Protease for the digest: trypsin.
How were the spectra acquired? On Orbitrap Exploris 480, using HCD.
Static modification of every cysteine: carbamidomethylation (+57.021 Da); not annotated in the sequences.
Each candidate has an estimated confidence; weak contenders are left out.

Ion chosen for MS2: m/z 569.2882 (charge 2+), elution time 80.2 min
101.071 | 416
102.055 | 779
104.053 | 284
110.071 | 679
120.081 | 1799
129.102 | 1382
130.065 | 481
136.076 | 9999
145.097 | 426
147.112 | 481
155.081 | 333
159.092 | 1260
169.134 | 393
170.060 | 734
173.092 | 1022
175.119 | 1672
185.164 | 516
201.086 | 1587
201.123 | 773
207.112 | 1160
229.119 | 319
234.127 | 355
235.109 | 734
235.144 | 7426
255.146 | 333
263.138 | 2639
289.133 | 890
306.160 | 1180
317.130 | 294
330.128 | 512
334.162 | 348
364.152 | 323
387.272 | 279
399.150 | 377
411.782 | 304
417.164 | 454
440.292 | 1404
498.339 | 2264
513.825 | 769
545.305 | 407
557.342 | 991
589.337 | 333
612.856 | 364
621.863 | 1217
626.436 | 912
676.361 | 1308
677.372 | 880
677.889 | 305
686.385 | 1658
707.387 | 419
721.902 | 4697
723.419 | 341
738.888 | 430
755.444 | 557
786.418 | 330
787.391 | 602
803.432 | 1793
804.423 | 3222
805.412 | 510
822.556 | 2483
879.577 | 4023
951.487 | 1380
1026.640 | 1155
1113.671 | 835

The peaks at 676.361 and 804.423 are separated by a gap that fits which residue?
Spacing 128.062 -> glutamine (Q), residue mass 128.059.

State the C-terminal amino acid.
The residue is arginine (R).

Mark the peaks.
804.423 -> y7 | 120.081 -> F immonium | 175.119 -> y1 | 951.487 -> y8 | 676.361 -> y6 | 159.092 -> W immonium | 306.160 -> a2 | 787.391 -> y7-NH3 | 101.071 -> Q immonium | 589.337 -> y5 | 786.418 -> y7-H2O | 387.272 -> y3

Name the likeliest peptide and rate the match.
1. WFQSSDLVR [almost certain]
Probable co-eluting peptide: VYAEESFGPVKPIIR, 3+, precursor 568.98. Ions: 263.138 -> b2 | 498.339 -> y4 | 626.436 -> y5 | 822.556 -> y7 | 879.577 -> y8 | 1026.640 -> y9 | 1113.671 -> y10